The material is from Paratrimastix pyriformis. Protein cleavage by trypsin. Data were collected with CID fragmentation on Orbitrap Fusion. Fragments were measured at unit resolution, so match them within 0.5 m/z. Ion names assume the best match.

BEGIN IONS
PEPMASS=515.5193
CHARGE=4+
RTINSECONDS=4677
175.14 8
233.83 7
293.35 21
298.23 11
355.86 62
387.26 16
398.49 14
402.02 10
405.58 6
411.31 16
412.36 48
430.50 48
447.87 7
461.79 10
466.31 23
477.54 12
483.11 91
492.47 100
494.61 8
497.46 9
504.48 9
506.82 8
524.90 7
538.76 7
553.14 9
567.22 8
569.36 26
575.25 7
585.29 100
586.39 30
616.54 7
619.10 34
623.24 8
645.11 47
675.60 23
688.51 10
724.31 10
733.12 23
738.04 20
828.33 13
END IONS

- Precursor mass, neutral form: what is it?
  2058.048 Da, obtained as 4 × (m/z − 1.00728).

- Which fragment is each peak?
  175.14  y1 +R
387.26  y3 +PD
585.29  y5 +PT
293.35  y5 2+
828.33  y7 +GW
483.11  y8 2+ +H
569.36  y10 2+ +AT
619.10  y11 2+ +V
675.60  y12 2+ +L
733.12  y13 2+ +D
466.31  b2 +[TMT6plex]-VH
233.83  b2 2+
298.23  b3 2+ +E
355.86  b4 2+ +D
412.36  b5 2+ +L
461.79  b6 2+ +V
497.46  b7 2+ +A
616.54  b9 2+ +TH
411.31  b9 3+
645.11  b10 2+ +G
430.50  b10 3+
738.04  b11 2+ +W
492.47  b11 3+
538.76  b8-H2O 2+
586.39  y5 iso1

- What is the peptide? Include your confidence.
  {"[TMT6plex]-VHEDLVATHGWPTPDR": "secure, 99%"}

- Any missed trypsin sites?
  Missed cleavages: none.

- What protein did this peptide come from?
  GPI ethanolamine phosphate transferase 1 (PAPYR_3741, A0ABQ8UNJ2), residues 318 to 333.

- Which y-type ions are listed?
  y1, y3, y5, y7, y8, y10, y11, y12 and y13.